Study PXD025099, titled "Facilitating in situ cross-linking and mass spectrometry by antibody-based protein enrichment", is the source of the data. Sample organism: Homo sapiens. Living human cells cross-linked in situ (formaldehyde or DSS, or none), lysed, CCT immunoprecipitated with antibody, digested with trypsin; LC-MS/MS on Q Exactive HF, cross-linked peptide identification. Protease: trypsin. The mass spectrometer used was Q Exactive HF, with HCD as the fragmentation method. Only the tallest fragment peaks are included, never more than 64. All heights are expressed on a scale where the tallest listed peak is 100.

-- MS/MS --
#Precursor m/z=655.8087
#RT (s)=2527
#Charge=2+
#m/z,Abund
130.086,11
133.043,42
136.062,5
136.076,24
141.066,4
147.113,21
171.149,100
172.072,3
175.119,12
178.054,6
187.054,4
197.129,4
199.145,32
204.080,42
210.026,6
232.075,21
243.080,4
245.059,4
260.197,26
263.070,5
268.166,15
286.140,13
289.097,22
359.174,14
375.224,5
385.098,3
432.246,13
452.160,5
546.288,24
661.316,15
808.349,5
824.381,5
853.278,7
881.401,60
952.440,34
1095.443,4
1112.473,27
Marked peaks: 147.113 y1 | 260.197 y2 | 375.224 y3 | 432.246 y4 | 546.288 y5 | 661.316 y6 | 824.381 y7 | 881.401 y8 | 952.440 y9 | 1112.473 y10 | 199.145 b2 | 359.174 b3 | 130.086 y1-NH3 | 1095.443 y10-NH3 | 171.149 a2 | 172.072 int(NG) | 204.080 int(C(cam)A-CO) | 232.075 int(C(cam)A) | 286.140 int(GDI) | 289.097 int(C(cam)AG) | 452.160 int(C(cam)AGY) | 133.043 imm(C(cam)) | 136.076 imm(Y)
Rank 1: VVC(cam)AGYDNGDIK (prob. 99%)
Chemical formula: C55H87N15O20S
Mass error: +4.3 ppm
Explained intensity: 87%
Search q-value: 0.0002
Source protein: Dynein axonemal assembly factor 10 (DNAAF10, Q96MX6)
Measured neutral mass: 1309.603 Da
Order taken from the database: none